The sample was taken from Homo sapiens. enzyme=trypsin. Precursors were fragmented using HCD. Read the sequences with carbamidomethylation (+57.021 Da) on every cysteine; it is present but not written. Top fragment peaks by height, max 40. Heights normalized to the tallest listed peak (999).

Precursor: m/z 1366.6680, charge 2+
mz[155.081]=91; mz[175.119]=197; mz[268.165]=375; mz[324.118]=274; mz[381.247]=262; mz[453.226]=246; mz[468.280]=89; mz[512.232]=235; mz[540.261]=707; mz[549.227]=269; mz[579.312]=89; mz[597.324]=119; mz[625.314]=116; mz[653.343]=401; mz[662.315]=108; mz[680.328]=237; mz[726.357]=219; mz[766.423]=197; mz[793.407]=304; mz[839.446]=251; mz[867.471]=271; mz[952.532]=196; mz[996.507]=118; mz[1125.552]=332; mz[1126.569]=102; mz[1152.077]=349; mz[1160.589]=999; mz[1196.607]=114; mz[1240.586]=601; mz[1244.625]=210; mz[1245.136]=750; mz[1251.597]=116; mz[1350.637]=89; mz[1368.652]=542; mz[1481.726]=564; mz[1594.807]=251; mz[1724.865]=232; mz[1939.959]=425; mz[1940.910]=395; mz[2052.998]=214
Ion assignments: 175.119 y1 +R | 453.226 y3 +FM | 540.261 y4 +S | 653.343 y5 +L | 766.423 y6 +L | 867.471 y7 +T | 996.507 y8 +E | 1125.552 y9 +E | 1240.586 y10 +D | 1368.652 y11 +Q | 1481.726 y12 +L | 1594.807 y13 +L | 1939.959 y16 +SEE | 2052.998 y17 +L | 1160.589 y20++ +PGL | 1244.625 y22++ +PA | 680.328 b7 | 793.407 b8 +L | 1251.597 b12 | 1350.637 y11-H2O | 1152.077 y20-NH3++ | 324.118 b3-H2O | 549.227 b6-H2O | 662.315 b7-H2O | 155.081 PG internal | 268.165 PGL internal | 381.247 PGLL internal | 468.280 PGLLS internal | 597.324 PGLLSE internal
Top hit: EDPAPGLLSEELLQDEETLLSFMR, 99%
Modifications: none
Chemical formula: C119H190N28O43S
Theoretical neutral mass: 2731.3262 Da
Precursor mass error: -1.7 ppm
Explained intensity: 77%
Protein: E3 ubiquitin-protein ligase Jade-2 (JADE2, Q9NQC1)
Residues: 558-581
Organism: Homo sapiens
Neutral mass: 2731.321 Da